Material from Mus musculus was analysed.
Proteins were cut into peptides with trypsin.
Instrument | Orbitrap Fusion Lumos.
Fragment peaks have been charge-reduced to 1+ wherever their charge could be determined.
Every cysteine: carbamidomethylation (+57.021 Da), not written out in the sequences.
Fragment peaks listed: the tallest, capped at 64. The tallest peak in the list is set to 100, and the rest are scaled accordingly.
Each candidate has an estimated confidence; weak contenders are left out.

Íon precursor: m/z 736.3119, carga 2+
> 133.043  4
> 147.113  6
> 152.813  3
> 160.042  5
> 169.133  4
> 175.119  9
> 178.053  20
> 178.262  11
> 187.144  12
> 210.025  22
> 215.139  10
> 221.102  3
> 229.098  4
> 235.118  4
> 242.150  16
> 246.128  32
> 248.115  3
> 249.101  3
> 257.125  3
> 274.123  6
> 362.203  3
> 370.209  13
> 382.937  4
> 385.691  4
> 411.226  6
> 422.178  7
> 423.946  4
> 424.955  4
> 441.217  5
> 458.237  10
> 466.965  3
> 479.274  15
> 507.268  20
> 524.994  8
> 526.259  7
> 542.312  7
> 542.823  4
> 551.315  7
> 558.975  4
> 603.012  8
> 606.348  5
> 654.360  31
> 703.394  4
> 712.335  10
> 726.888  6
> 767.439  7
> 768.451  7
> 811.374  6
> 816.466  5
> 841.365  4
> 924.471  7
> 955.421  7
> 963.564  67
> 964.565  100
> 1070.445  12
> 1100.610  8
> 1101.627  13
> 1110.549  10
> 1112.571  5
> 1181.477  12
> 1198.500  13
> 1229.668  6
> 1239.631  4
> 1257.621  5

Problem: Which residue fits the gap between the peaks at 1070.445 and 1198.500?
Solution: A residue mass of 128.059, that of glutamine (Q), matches the observed gap of 128.055.

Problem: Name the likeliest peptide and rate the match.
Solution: CLQDNEWDYTK
Certainty: firm, 99%
Runners-up: none close

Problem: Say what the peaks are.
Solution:
m/z 246.128: a2
m/z 1198.500: y9
m/z 1070.445: y8
m/z 1181.477: y9-NH3
m/z 712.335: y5
m/z 955.421: y7
m/z 526.259: y4
m/z 147.113: y1
m/z 411.226: y3
m/z 274.123: b2
m/z 841.365: y6
m/z 133.043: a1

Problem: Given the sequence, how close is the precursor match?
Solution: Theoretical m/z 736.3115; mass error +0.5 ppm.

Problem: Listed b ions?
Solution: b2.

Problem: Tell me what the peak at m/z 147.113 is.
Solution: m/z 147.113 is assigned as y1, that is, the last residue (K), charge 1+.